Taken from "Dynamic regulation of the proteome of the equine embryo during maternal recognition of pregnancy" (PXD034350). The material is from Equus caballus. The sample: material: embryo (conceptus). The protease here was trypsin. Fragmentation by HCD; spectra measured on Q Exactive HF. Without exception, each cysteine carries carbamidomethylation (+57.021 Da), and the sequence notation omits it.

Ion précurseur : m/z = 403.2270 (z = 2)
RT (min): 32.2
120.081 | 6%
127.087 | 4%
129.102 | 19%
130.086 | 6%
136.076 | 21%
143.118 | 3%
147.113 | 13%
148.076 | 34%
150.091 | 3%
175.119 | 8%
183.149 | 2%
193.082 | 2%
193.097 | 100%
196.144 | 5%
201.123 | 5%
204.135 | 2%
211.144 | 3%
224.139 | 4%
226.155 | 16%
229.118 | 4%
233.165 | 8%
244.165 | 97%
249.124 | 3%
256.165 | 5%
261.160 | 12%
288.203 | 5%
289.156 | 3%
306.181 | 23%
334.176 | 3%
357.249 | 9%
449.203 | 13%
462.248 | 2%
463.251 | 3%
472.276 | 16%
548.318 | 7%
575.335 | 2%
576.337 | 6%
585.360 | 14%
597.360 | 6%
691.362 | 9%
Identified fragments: [(147.113, "y1 +K"), (244.165, "y2 +P"), (357.249, "y3 +I"), (472.276, "y4 +D"), (334.176, "b3 +LYG"), (449.203, "b4 +D"), (129.102, "y1-18"), (130.086, "y1-17"), (226.155, "y2-18"), (306.181, "a3"), (136.076, "Imm-Y")]
Best candidate: LYGDIPK [45%]; else LYGDLPK [45%]